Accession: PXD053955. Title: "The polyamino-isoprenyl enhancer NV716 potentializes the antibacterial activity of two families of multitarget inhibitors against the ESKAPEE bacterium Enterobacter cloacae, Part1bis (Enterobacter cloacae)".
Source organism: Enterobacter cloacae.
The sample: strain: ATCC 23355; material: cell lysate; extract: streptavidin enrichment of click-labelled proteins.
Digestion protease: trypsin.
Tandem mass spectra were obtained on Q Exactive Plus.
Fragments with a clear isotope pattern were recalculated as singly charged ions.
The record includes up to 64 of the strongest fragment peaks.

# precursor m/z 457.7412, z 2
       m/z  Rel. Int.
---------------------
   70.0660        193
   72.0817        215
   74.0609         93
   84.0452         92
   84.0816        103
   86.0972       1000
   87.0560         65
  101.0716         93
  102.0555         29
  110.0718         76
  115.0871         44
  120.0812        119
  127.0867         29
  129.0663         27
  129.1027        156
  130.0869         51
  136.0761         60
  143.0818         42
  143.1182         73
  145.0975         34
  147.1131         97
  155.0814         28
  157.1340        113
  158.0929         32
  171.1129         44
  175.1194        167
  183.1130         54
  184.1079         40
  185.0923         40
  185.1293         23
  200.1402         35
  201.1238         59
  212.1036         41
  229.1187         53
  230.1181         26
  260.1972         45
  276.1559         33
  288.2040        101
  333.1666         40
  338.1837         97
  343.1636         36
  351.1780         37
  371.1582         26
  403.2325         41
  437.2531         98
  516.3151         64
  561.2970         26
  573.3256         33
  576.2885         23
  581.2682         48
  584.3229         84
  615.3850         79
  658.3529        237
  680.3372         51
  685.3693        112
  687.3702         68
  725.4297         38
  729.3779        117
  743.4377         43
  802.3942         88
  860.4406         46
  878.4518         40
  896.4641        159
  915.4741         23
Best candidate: QTTFVYR (99%)
PTMs: none
Mass error: +2.3 ppm
Explained intensity: 25%
Cleavages seen: 5 of 6
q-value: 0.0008
Measured neutral mass: 913.468 Da
Stretches of unproven order: Q1-T2
Peak identities:
ion	m/z
imm(V)	72.0817
imm(T)	74.0609
imm(Q-NH3)	84.0452
a1	101.0716
imm(F)	120.0812
imm(Y)	136.0761
y1-NH3	158.0929
y1	175.1194
b2-H2O	212.1036
b2	230.1181
y2	338.1837
y3	437.2531
y4	584.3229
y5	685.3693